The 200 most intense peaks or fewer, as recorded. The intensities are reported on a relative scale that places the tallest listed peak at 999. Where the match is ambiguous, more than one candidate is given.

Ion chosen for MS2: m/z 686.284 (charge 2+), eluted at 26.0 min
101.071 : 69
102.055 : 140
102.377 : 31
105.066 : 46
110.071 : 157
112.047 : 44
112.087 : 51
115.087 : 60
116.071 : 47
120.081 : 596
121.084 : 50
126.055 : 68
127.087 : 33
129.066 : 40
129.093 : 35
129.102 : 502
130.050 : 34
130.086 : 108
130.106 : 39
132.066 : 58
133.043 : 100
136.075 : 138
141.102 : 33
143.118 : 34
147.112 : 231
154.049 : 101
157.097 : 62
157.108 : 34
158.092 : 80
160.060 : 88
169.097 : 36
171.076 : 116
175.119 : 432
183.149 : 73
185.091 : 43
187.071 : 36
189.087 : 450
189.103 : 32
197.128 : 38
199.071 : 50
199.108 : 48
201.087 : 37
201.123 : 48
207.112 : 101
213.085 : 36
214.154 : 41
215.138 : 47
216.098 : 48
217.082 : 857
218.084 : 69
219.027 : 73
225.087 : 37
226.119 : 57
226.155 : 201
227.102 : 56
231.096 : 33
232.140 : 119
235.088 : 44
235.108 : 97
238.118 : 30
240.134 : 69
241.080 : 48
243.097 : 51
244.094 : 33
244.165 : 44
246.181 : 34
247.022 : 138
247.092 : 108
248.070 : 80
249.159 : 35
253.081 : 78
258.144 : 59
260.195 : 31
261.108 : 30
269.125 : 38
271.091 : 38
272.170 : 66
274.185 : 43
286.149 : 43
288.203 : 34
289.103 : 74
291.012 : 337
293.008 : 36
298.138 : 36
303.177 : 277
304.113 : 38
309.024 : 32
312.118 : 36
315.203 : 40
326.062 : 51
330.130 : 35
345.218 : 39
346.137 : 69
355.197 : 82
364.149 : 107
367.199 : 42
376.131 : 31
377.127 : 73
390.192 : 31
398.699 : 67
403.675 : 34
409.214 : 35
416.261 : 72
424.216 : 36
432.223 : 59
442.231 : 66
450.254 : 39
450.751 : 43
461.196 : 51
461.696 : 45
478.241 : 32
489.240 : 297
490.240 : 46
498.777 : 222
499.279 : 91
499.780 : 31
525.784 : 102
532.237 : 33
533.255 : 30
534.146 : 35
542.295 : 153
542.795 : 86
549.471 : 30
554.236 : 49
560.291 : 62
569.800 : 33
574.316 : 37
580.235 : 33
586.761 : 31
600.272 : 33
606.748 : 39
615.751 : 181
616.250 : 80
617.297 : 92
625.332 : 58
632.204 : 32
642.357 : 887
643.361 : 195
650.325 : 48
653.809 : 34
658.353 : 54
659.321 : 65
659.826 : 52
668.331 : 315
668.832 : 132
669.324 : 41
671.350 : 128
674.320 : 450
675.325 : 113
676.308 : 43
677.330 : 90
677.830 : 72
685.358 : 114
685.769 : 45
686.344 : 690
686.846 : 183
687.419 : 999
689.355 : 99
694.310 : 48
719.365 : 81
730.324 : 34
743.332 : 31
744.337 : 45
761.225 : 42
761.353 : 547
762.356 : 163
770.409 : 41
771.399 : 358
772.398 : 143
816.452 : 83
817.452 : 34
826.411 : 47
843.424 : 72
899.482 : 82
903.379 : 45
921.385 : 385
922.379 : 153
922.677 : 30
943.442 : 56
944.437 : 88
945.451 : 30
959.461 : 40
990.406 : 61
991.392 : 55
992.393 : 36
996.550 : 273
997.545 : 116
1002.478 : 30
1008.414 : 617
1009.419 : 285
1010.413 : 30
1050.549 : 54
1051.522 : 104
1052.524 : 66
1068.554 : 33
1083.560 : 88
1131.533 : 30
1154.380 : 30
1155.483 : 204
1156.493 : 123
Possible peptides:
  SEFSC(+57.02)SGQGEAGR	99%
Formula: C53H82N18O23S
Monoisotopic mass: 1370.5521 Da
Intensity explained: 36%
Bonds covered: 11 of 12
Source protein: Slit homolog 1 protein (SLIT1, O75093)
Location: 259-271
Organism: Homo sapiens
Identified fragments: 175.119 is y1, 232.140 is y2, 303.177 is y3, 432.223 is y4, 489.240 is y5, 617.297 is y6, 674.320 is y7, 761.353 is y8, 921.385 is y9, 461.196 is y9++, 1008.414 is y10, 1155.483 is y11, 217.082 is b2, 364.149 is b3, 157.108 is y1-H2O, 158.092 is y1-NH3, 286.149 is y3-NH3, 600.272 is y6-NH3, 903.379 is y9-H2O, 990.406 is y10-H2O, 991.392 is y10-NH3, 199.071 is b2-H2O, 346.137 is b3-H2O, 189.087 is a2, 129.066 is internal AG, 187.071 is internal GE, 201.087 is internal EA, 207.112 is internal FS-CO, 235.108 is internal FS, 248.070 is internal SC(+57.02), 101.071 is imm. Q, 102.055 is imm. E, 112.087 is imm. R-NH3, 120.081 is imm. F, 133.043 is imm. C(cam), 121.084 is imm. F 13C, 218.084 is b2 13C, 461.696 is y9++ 13C, 490.240 is y5 13C, 675.325 is y7 13C, 762.356 is y8 13C, 992.393 is y10-NH3 13C, 1009.419 is y10 13C, 1010.413 is y10 13C2, 1156.493 is y11 13C

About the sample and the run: The sample comes from Homo sapiens. Sample details: strain: VCaP; material: prostate cancer cell line. Digestion protease: trypsin. Setup: Q Exactive Plus, HCD.